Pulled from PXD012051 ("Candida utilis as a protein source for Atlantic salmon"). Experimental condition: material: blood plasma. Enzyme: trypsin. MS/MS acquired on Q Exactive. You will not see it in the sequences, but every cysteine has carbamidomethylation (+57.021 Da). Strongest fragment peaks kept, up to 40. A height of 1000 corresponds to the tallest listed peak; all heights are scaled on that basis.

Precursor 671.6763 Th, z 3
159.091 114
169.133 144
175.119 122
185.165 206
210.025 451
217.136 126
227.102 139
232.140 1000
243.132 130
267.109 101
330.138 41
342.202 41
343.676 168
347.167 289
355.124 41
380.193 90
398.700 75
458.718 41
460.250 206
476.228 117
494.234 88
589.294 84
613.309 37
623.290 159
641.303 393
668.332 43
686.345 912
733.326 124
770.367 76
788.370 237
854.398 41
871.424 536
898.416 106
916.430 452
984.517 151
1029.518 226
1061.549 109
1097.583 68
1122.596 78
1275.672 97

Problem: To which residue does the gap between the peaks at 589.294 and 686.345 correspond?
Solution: The observed gap, 97.051, agrees with the residue mass of proline (P), 97.053.

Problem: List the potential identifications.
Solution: EHLNFFQLLGQPEIN[Deamidated]GR
Match confidence: secure, 99%

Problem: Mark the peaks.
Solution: {"175.12": "y1", "227.10": "int. PE", "232.14": "y2", "243.13": "int. EI", "267.11": "b2", "330.14": "y3-NH3", "343.68": "y6++", "347.17": "y3", "380.19": "b3", "398.70": "y7-H2O++", "458.72": "b7++", "460.25": "y4", "476.23": "b4-H2O", "494.23": "b4", "589.29": "y5", "613.31": "a5", "623.29": "b5-H2O", "641.30": "b5", "668.33": "y6-H2O", "686.35": "y6", "770.37": "b6-H2O", "788.37": "b6", "854.40": "y8-NH3", "871.42": "y8", "898.42": "b7-H2O", "916.43": "b7", "984.52": "y9", "1029.52": "b8", "1097.58": "y10"}

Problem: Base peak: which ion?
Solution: Ion y2 is the peak at m/z 232.140: the last 2 residues (GR), charge 1+.

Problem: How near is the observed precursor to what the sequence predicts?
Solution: The m/z calculates to 671.6778, so the error is -2.2 ppm.